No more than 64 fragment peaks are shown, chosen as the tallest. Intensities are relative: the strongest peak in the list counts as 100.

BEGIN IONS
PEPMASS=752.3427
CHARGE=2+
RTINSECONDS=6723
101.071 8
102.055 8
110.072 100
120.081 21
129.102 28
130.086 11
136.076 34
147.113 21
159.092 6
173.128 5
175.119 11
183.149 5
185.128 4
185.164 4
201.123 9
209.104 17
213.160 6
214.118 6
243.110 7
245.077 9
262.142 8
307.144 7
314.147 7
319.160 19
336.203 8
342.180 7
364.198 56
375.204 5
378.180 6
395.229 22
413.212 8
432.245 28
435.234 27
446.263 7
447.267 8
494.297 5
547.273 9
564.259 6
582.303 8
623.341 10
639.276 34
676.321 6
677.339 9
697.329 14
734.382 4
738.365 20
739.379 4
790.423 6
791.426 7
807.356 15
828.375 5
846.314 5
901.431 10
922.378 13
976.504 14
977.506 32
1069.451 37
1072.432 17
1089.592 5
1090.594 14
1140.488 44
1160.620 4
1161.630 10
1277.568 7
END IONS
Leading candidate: [+27.9949]-VVHAFDMEDLGDK (very likely, 90%)
Chemical formula: C65H98N16O23S
Explained intensity: 61%
Backbone bonds with an ion: 11 of 12
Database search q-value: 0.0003
Species: Mus musculus
Neutral mass: 1502.671 Da
Stretches of unproven order: V1-V2
Matched peaks:
102.055 Imm-E
110.072 Imm-H
120.081 Imm-F
129.102 y1-H2O
130.086 y1-NH3
147.113 y1
209.104 int(HA)
245.077 int(ED)
262.142 y2
319.160 y3
336.203 a3
364.198 b3
432.245 y4
435.234 b4
547.273 y5
582.303 b5
639.276 y11^2
676.321 y6
697.329 b6
807.356 y7
828.375 b7
922.378 y8
1069.451 y9
1072.432 b9
1140.488 y10

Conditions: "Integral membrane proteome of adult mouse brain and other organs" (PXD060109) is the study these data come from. Sample species: Mus musculus. Sample details: genotype: wild type; material: heart; extract: integral membrane fraction (carbonate-extracted); time: adult. Cleaved with trypsin.